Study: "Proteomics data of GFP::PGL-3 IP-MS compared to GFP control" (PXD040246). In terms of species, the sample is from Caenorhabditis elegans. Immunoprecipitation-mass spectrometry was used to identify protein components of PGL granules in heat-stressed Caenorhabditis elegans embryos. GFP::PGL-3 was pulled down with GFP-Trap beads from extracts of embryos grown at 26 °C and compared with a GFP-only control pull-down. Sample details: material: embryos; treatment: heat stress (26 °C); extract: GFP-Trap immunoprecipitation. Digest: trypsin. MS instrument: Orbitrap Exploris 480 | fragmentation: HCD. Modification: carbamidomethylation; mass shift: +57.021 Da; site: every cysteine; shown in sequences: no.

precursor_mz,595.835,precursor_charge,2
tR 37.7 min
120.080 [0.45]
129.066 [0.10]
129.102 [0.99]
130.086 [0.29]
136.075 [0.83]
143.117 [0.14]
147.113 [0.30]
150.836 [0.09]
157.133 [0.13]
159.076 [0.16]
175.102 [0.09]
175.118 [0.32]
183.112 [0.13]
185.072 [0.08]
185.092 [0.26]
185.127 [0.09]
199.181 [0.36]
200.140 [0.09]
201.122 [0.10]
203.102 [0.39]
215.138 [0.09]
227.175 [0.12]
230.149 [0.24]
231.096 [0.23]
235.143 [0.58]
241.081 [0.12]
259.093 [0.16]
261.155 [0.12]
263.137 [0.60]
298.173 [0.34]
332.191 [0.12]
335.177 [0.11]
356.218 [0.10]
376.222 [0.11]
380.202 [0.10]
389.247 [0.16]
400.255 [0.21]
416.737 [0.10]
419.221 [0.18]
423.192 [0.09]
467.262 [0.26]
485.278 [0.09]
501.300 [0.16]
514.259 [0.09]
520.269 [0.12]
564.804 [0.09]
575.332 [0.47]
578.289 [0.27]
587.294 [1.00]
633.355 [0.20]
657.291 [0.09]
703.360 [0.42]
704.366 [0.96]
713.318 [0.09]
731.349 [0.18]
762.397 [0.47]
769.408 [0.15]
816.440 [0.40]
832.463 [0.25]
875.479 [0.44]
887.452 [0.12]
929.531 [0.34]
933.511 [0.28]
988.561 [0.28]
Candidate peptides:
* TTILELTSANK (near certain)
Mods: none; Calculated monoisotopic mass: 1189.6554 Da; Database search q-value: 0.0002; From protein: E1 ubiquitin-activating enzyme (uba-1, Q27481); Position in protein: 2-12; Measured neutral mass: 1189.655 Da; Order taken from the database: none
Matched peaks: {"y1-H2O": 129.10, "y7": 762.40, "y8": 875.48, "b2": 203.10, "b3-H2O": 298.17, "y1": 147.11, "y1-NH3": 130.09, "y9": 988.56, "b2-H2O": 185.09, "y6": 633.36, "y4": 419.22, "y5": 520.27, "y3": 332.19, "y2": 261.16, "ILE internal": 356.22}